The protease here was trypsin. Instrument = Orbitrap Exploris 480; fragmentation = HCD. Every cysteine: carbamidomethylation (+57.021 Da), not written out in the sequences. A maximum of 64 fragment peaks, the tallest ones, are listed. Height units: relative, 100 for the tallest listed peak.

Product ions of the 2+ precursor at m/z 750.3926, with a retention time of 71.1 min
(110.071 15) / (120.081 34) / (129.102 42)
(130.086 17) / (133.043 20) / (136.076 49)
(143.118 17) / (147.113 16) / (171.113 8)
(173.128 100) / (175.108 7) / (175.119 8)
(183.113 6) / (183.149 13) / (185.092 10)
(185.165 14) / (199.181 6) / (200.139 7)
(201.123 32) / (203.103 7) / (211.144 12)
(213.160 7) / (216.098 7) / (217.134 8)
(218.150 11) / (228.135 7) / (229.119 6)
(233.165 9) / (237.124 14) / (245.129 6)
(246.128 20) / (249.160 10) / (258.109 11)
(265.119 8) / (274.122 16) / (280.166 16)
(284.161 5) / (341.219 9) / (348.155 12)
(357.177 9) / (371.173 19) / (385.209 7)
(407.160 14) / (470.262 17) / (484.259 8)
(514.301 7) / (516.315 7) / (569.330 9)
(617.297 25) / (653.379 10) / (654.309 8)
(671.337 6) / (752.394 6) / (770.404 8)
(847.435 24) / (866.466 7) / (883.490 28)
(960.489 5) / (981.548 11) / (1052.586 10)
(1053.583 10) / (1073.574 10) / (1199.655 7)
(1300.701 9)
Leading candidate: VIQEVSNLPLCLD (confidence 0.99)
Mods: only the fixed ones
Monoisotopic mass: 1498.7701 Da
Mass error: +0.3 ppm
Observed mass: 1498.771 Da
Specificity: one end was not made by the enzyme
Order taken from the database: V1-I2, S6-N7, P9-L10, C11-D13
Ions assigned:
  407.16 y(3)
  617.30 y(5)
  213.16 b(2)
  341.22 b(3)
  470.26 b(4)
  569.33 b(5)
  770.40 b(7)
  883.49 b(8)
  229.12 y(2)-18
  752.39 b(7)-18
  866.47 b(8)-17
  185.17 a(2)
  133.04 Imm-C(cam)